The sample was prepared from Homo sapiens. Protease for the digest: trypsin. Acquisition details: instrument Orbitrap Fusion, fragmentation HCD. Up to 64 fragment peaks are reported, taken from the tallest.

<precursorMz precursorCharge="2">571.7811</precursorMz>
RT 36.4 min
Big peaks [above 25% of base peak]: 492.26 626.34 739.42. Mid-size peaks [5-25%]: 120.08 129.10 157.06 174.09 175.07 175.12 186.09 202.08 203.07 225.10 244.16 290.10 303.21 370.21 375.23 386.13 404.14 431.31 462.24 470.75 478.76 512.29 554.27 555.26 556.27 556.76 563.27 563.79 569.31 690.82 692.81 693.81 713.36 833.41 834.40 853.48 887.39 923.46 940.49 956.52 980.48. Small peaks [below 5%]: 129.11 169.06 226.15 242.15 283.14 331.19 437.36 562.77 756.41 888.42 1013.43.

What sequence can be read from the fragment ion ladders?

The precursor, m/z 571.7811 with charge state 2+, has neutral mass 1141.548 Da.

y fragments, read from the C-terminus, starting with one water and one proton (19.018):
y1 175.12: +156.10 = R
y3 375.23: +200.11 = a gap consistent with L/I + S, or T + V
y4 512.29: +137.06 = H
y5 569.31: +57.02 = G
y6 626.34: +57.03 = G
y7 739.42: +113.08 = L/I
y8 853.48: +114.06 = N
y9 940.49: +87.01 = S
Last y ion to whole peptide (MH+): 202.06 = a gap consistent with A + M, or D + S

b ions in order from the N-terminus, measured from a proton (1.007):
b2 203.07: +202.06 = a gap consistent with A + M, or D + S
b3 290.10: +87.03 = S
b4 404.14: +114.04 = N

Together the steps give (202.06 Da)SNLGGH(200.11 Da)R, with each open stretch written as its mass. L stands for leucine or isoleucine, which have the same mass.

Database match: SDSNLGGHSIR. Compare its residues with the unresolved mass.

- SD: calculated 202.059, observed 202.06
- SI: calculated 200.116, observed 200.11
The whole peptide comes to 1141.548 Da, against 1141.548 measured.

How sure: 99%
Labelled peaks: y6 at 626.34; y7 at 739.42; b2 at 203.07; y1 at 175.12; y9 at 940.49; int(SN) at 202.08; y5 at 569.31; y3 at 375.23; y9++ at 470.75; b4-H2O at 386.13; b4 at 404.14; precursor-NH3++ at 563.27; y4 at 512.29; y8 at 853.48; int(HS) at 225.10; a2 at 175.07; y7++ at 370.21; int(SN-CO) at 174.09; b3 at 290.10; y9-NH3++ at 462.24; y9-NH3 at 923.46; precursor-H2O++ at 562.77